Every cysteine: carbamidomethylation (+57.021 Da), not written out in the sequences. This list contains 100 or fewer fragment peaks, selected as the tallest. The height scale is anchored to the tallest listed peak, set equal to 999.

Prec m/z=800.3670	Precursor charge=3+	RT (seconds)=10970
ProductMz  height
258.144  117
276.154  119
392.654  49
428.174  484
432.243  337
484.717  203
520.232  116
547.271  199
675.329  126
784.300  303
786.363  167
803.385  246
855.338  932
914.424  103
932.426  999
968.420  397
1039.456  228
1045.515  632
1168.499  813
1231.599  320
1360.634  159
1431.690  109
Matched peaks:
258.144,y2-H2O
276.154,y2
392.654,b7++
428.174,b8++
432.243,y4
484.717,b9++
520.232,b10++
547.271,y5
675.329,y6
784.300,b7
786.363,y7-NH3
803.385,y7
855.338,b8
914.424,y8-H2O
932.426,y8
968.420,b9
1039.456,b10
1045.515,y9
1168.499,b11
1231.599,y10
1360.634,y11
Likeliest peptide: AHCESAQALAEWLEQQDGVEK, probability 99%
Mass error: -2.8 ppm; Share of listed intensity explained: 98%; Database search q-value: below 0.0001; Species: Pseudomonas putida; Observed mass: 2398.079 Da

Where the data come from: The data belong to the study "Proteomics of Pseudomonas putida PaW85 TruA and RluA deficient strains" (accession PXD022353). Species of origin: Pseudomonas putida KT2440. Sample details: strain: PaW85 (KT2440 isogenic); material: whole cells; genotype: rluA deletion; medium: M9 glucose + casamino acids; time: mid-log phase. enzyme=trypsin. MS used: LTQ Orbitrap XL.